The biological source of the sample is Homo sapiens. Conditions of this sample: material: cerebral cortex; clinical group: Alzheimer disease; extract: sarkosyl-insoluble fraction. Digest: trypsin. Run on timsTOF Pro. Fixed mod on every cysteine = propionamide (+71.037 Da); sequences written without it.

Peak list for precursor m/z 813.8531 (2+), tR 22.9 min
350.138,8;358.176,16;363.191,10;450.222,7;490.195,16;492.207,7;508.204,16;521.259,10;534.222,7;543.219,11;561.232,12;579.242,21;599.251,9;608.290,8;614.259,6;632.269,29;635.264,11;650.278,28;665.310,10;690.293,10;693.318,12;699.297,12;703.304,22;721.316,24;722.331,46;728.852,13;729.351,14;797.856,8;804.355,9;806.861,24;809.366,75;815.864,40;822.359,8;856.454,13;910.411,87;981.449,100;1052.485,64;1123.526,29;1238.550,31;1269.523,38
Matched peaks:
ion	m/z
y(4)	599.251
y(10)	1269.523
y(10)^2	635.264
y(11)^2 +Q	699.297
b(3) +TQQ	358.176
y(11)-18^2	690.293
Likeliest peptide: TQQPGCENVCYDK [more likely than not]
Measured neutral mass: 1625.692 Da